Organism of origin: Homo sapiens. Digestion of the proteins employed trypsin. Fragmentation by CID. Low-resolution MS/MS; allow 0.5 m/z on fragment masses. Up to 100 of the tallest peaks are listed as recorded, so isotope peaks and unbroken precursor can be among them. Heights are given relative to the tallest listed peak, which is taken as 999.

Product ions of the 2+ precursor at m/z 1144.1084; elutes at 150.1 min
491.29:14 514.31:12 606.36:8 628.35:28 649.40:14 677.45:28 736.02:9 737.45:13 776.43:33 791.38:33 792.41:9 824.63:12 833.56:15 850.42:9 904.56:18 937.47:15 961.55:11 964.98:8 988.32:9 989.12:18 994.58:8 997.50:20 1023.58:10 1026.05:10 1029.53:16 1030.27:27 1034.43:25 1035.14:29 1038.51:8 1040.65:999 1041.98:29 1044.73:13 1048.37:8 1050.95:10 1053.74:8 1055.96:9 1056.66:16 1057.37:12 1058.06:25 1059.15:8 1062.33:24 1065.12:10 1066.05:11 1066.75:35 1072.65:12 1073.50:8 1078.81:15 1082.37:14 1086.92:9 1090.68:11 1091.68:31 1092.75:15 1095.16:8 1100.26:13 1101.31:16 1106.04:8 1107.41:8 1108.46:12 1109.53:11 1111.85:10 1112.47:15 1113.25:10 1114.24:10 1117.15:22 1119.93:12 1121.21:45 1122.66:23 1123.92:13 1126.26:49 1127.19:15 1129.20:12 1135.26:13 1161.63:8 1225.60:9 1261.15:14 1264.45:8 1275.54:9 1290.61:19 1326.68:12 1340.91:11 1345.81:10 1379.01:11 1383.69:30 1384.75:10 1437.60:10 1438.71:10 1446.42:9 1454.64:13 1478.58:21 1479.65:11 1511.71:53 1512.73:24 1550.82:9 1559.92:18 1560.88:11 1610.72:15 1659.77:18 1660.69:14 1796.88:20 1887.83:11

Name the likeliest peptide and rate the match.
1. [TMT6plex]-AVNYVGAGTVEFIMDS[Formyl]K[TMT6plex] [0.90]

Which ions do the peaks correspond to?
997.50,y6
1383.69,y10
1511.71,y12
677.45,b4
776.43,b5
1796.88,b15
1384.75,y10 isotope
1512.73,y12 isotope

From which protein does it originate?
Methylcrotonoyl-CoA carboxylase subunit alpha, mitochondrial (MCCC1, Q96RQ3), residues 312 to 328.

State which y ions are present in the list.
y6, y10 and y12.

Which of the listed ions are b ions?
b4, b5 and b15.